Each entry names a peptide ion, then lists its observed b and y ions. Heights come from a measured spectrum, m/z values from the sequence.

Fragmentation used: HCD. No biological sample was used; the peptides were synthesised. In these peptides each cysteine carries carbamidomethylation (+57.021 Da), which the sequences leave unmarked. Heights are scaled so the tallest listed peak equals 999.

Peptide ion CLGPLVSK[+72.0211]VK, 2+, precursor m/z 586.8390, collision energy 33
[147.113,151] y1
[246.181,40] y2
[274.122,4] b2
[331.143,232] b3
[421.771,113] y7++
[446.297,85] y3
[450.282,13] y8++
[533.329,367] y4
[632.398,279] y5
[745.482,117] y6
[842.535,337] y7
[899.556,999] y8
[1012.640,51] y9

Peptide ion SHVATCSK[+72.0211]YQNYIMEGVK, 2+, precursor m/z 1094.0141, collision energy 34
[147.113,112] y1
[225.098,999] b2
[303.203,155] y3
[324.167,524] b3
[395.204,116] b4
[432.245,63] y4
[563.286,174] y5
[676.370,79] y6
[839.433,65] y7
[953.476,56] y8
[981.969,56] y16++
[1244.598,93] y10
[1531.746,75] y12

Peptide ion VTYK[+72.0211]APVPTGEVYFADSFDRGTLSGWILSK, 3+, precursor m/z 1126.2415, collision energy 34
[147.113,461] y1
[201.123,388] b2
[234.145,283] y2
[347.229,375] y3
[364.187,710] b3
[460.313,313] y4
[564.303,525] b4
[1273.632,999] y23++
[1371.692,584] y25++

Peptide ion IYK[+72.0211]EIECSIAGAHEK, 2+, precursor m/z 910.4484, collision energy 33
[147.113,573] y1
[277.155,174] b2
[413.214,927] y3
[477.271,890] b3
[541.273,555] y5
[606.313,531] b4
[612.310,999] y6
[725.394,353] y7
[812.426,460] y8

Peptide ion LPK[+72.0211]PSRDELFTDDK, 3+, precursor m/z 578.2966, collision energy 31
[147.113,999] y1
[189.087,26] y3++
[211.144,116] b2
[262.140,700] y2
[298.176,264] b5++
[313.145,15] y5++
[376.227,28] b6++
[377.167,76] y3
[411.260,328] b3
[433.740,10] b7++
[478.214,114] y4
[498.261,51] b8++
[569.772,103] y9++
[595.345,18] b5
[625.283,29] y5
[661.815,737] y11++
[736.375,53] b12++
[738.367,47] y6
[761.873,176] y12++
[810.399,425] y13++
[866.473,7] b7
[867.409,77] y7
[1108.600,31] b9
[1138.537,6] y9
[1255.668,12] b10
[1322.622,32] y11

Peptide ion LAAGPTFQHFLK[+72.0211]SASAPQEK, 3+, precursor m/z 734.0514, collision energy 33
[147.113,139] y1
[185.128,679] b2
[256.166,89] b3
[276.155,121] y2
[313.187,51] b4
[501.267,999] y4
[572.304,134] y5
[659.336,259] y6
[707.870,40] y12++
[730.373,188] y7
[771.899,30] y13++
[817.405,482] y8
[845.433,93] y14++
[895.957,67] y15++
[923.473,40] b9
[944.484,115] y16++
[972.994,240] y17++
[1008.513,316] y18++
[1017.521,229] y9
[1044.031,129] y19++
[1070.542,84] b10
[1130.605,180] y10
[1277.674,162] y11
[1414.733,170] y12
[1542.791,35] y13

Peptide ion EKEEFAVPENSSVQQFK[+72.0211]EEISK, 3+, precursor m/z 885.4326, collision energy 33
[147.113,388] y1
[234.145,813] y2
[258.145,230] b2
[347.229,287] y3
[387.187,235] b3
[403.219,40] y6++
[476.271,291] y4
[476.753,51] y7++
[516.230,109] b4
[587.275,184] b10++
[605.314,480] y5
[663.298,142] b5
[734.336,309] b6
[805.430,599] y6
[833.404,999] b7
[911.447,289] y15++
[952.499,675] y7
[960.981,55] y16++
[1025.492,243] b17++
[1059.499,140] b9
[1080.557,441] y8
[1208.616,718] y9
[1307.684,220] y10
[1347.606,70] b12
[1394.716,181] y11
[1446.675,83] b13
[1481.748,91] y12
[1595.791,117] y13

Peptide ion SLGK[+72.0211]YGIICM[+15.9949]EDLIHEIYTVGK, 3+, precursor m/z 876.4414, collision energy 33
[147.113,599] y1
[201.123,976] b2
[204.134,381] y2
[258.145,999] b3
[404.250,237] y4
[458.261,279] b4
[567.314,384] y5
[809.440,131] y7
[946.499,444] y8
[1287.694,189] y11

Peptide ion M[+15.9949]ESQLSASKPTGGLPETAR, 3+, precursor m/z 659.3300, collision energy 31
[175.119,366] y1
[277.085,539] b2
[287.153,441] y5++
[364.117,88] b3
[372.206,29] y7++
[476.246,206] y4
[492.176,93] b4
[499.767,265] y10++
[563.814,75] y11++
[573.299,590] y5
[605.260,150] b5
[607.330,29] y12++
[617.293,66] b12++
[686.365,578] y14++
[692.292,28] b6
[742.907,300] y15++
[743.405,476] y7
[763.329,36] b7
[800.426,288] y8
[806.936,122] y16++
[815.393,293] b16++
[850.361,14] b8
[850.452,625] y17++
[901.474,187] y9
[914.974,185] y18++
[998.527,999] y10
[1284.691,105] y13
[1484.807,13] y15